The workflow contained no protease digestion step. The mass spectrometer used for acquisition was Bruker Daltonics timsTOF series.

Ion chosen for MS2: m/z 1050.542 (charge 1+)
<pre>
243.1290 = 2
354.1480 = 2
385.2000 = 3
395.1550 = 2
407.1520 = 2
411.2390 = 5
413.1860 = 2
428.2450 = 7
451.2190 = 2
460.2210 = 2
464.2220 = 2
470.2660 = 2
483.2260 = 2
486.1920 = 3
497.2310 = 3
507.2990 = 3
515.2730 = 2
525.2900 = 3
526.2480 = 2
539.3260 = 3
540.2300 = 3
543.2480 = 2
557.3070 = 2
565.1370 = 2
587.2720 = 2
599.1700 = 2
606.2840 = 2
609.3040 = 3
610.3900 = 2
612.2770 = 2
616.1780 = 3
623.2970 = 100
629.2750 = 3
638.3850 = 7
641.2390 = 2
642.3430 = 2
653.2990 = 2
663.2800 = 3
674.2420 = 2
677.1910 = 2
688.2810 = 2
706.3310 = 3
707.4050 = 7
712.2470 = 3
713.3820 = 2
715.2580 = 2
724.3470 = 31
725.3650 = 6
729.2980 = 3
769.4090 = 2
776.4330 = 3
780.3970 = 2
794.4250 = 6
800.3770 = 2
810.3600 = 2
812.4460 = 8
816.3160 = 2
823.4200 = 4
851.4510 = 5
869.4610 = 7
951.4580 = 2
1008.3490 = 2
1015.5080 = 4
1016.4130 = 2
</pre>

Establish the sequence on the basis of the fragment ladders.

Given a precursor m/z of 1050.542 and a charge of 1+, the neutral mass equals 1049.535 Da.

In the y series, reading runs from the C-terminus and begins at water plus a proton (19.018):
y? 526.2480: +507.2302 = residues not identified by this step
y? 623.2970: +97.0490 = P
y? 724.3470: +101.0500 = T
y? 823.4200: +99.0730 = V
Subtracting the last y ion from MH+: 227.12 = possibly A + R, or L/I + N, or Q + V

From the N-terminus, the b series, with one proton (1.007) as its origin:
b? 428.2450: +427.2377 = residues not identified by this step
b? 525.2900: +97.0450 = P
b? 638.3850: +113.0950 = L/I
b? 812.4460: +174.0610 = possibly A + C, or S + S
b? 869.4610: +57.0150 = G
From the final b ion to the full peptide (MH+, water subtracted): 163.07 = Y

Sequence with mass gaps: {227.12}VTPL{174.0610}GY. Any L could be I.

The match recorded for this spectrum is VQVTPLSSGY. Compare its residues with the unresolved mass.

VQ accounts for the 227.12 gap (calc. 227.127).
SS accounts for the 174.0610 gap (calc. 174.064).
Its calculated mass is 1049.539 Da, and the precursor gives 1049.535.

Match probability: 99%
Labelled peaks: {"385.2000": "internal-PLSS", "395.1550": "y4-H2O+", "428.2450": "b4+", "507.2990": "b5-H2O+", "525.2900": "b5+", "526.2480": "y5+", "610.3900": "a6+", "623.2970": "y6+", "638.3850": "b6+", "706.3310": "y7-H2O+", "707.4050": "b7-H2O+", "724.3470": "y7+", "794.4250": "b8-H2O+", "812.4460": "b8+", "823.4200": "y8+", "851.4510": "b9-H2O+", "869.4610": "b9+", "951.4580": "y9+"}